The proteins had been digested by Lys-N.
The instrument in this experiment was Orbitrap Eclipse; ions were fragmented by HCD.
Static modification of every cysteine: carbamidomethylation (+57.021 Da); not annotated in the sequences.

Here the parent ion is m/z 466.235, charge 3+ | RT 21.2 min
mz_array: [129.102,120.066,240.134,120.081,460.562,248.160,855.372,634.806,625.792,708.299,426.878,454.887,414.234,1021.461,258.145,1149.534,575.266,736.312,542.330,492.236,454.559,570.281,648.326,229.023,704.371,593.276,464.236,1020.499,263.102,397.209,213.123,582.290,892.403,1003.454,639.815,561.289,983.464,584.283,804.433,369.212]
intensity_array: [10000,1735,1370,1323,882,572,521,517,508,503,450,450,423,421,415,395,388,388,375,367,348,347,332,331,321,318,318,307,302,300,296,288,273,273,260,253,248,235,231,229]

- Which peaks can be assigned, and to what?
  y1 +T: 120.066
y2 +K: 248.160
y4 +SE: 464.236
y5 +E: 593.276
y6 +D: 708.299
y7 +F: 855.372
y8 +K: 983.464
y8++: 492.236
y10++ +GV: 570.281
y11++ +E: 634.806
b2 +KE: 258.145
b4 +GV: 414.234
b5 +K: 542.330
b7 +FD: 804.433
b9 +ES: 1020.499
b10 +E: 1149.534
y11-H2O++: 625.792
b2-H2O: 240.134
b4-NH3: 397.209
precursor-NH3+++: 460.562
internal FD: 263.102
Imm-F: 120.081

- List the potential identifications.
    KEGVKFDESEKT 99%

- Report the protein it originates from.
  Endoplasmin (HSP90B1, P14625), residues 593 to 604.

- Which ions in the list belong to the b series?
  b2, b4, b5, b7, b9 and b10.

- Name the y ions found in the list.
  y1, y2, y4, y5, y6, y7, y8, y10 and y11.